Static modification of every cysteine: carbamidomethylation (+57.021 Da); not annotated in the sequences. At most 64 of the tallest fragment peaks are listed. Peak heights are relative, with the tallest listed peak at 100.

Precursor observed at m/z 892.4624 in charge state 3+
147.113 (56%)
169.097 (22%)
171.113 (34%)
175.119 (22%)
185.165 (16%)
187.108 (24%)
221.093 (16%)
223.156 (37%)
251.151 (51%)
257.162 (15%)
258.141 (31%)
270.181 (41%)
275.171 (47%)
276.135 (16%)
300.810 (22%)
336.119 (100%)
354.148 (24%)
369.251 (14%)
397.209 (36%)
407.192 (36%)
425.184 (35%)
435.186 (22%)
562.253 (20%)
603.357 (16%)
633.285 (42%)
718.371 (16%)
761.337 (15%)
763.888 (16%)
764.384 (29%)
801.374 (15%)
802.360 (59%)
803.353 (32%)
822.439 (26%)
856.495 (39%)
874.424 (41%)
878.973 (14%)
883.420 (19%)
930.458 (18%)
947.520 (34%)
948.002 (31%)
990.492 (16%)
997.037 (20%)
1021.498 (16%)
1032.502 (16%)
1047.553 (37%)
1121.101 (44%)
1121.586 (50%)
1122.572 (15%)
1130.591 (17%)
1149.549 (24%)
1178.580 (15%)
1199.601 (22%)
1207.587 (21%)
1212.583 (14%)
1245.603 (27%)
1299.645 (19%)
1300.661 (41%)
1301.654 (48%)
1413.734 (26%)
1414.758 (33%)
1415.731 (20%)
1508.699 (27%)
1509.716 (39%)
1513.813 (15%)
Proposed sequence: YGDVFTVHLGPRPVVMLCGTDTIK
P(correct): 0.90
Other contenders: -
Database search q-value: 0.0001; Residues the ladder does not order: Y1-G2, G10-I23
Interpreted peaks: 147.113 y1, 822.439 y15 2+, 878.973 y16 2+, 947.520 y17 2+, 997.037 y18 2+, 1047.553 y19 2+, 1121.101 y20 2+, 221.093 b2, 336.119 b3, 435.186 b4, 1032.502 b9, 1149.549 b21-NH3 2+, 1199.601 b22-H2O 2+, 407.192 a4

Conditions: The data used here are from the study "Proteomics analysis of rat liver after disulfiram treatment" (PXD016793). In terms of species, the sample is from Rattus norvegicus. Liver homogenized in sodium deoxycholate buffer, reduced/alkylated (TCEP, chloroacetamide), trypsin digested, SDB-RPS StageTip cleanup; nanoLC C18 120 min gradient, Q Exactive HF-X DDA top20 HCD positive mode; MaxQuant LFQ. The sample: strain: Sprague-Dawley; material: liver; treatment: disulfiram; dose: 100 mg/kg body weight; medium: standard diet; time: 12 weeks. Protease used: trypsin. The fragmentation method was HCD.